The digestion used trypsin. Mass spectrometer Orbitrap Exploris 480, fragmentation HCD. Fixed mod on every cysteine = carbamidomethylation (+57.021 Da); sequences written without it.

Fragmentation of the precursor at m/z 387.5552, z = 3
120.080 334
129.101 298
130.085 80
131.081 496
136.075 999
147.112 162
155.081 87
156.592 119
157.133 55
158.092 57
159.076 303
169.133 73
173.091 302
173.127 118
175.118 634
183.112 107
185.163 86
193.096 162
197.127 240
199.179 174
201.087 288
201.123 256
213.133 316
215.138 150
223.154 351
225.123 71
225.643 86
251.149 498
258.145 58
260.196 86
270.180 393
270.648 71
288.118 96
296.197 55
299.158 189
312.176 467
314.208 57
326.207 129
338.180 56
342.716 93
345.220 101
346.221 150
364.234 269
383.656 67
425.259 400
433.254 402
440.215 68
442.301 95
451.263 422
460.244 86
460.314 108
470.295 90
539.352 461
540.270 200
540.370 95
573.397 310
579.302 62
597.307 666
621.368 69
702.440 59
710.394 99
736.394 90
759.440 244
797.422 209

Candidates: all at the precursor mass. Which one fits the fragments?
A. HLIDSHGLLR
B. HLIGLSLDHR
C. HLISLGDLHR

It is C, HLISLGDLHR. How many b and y ions does each candidate match? 4 for A, 8 for B and 15 for C.

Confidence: secure
Fragment ions:
156.592,y2²⁺
158.092,y1-NH3
173.127,IS-CO internal
175.118,y1
183.112,IS-H2O internal
201.123,IS internal
213.133,y3²⁺
223.154,a2
251.149,b2
258.145,SLG internal
270.648,y4²⁺
296.197,LIS-H2O internal
299.158,y5²⁺
312.176,y2
314.208,LIS internal
346.221,b3-H2O
364.234,b3
425.259,y3
433.254,b4-H2O
451.263,b4
579.302,y5-H2O
597.307,y5
621.368,b6
710.394,y6
736.394,b7
797.422,y7